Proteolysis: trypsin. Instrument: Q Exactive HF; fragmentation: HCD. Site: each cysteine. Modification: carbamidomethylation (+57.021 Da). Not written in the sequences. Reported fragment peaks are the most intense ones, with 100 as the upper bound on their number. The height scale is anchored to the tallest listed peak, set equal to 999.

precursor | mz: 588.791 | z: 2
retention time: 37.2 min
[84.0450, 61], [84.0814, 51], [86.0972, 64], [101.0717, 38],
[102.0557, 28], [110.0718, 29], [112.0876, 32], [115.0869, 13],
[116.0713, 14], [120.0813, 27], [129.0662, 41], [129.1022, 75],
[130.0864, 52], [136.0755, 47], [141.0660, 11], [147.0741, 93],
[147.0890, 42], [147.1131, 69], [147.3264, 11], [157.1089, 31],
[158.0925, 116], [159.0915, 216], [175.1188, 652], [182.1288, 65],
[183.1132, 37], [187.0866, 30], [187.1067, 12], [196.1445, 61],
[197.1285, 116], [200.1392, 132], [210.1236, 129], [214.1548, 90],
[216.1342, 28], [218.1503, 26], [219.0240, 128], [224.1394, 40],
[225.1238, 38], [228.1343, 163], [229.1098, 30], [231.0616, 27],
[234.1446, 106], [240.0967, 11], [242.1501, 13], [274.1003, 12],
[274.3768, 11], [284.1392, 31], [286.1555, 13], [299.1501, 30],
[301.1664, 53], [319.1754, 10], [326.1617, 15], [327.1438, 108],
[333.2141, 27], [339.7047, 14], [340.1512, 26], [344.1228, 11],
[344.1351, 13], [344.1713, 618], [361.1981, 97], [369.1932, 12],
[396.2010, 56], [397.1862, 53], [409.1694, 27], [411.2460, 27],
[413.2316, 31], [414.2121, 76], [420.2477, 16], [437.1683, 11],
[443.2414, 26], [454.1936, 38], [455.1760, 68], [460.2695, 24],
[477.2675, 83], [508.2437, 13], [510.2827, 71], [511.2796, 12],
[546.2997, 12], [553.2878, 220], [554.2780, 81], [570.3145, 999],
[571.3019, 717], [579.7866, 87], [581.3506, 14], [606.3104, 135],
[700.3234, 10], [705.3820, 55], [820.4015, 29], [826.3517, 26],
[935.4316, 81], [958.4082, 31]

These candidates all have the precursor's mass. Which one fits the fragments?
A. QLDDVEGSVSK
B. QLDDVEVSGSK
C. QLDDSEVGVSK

Final answer: A, QLDDVEGSVSK. The counts of b and y ions that match are 11 for A, 9 for B and 7 for C.

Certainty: 99%
Interpreted peaks: y6+ at 606.3104, y2+ at 234.1446, a2+ at 214.1548, parent-H2O++ at 579.7866, y5+ at 477.2675, y9+ at 935.4316, y1-H2O+ at 129.1022, y1+ at 147.1131, b4-NH3+ at 455.1760, imm L/I at 86.0972, imm E-H2O at 84.0450, y7+ at 705.3820, y1-NH3+ at 130.0864, imm K-NH3 at 84.0814, b2-H2O+ at 224.1394, a1+ at 101.0717, b4-H2O+ at 454.1936, b2-NH3+ at 225.1238, y8+ at 820.4015, y2-H2O+ at 216.1342, imm E at 102.0557, y3+ at 333.2141, b3-NH3+ at 340.1512, b8-H2O+ at 826.3517, y4+ at 420.2477, b2+ at 242.1501, b6+ at 700.3234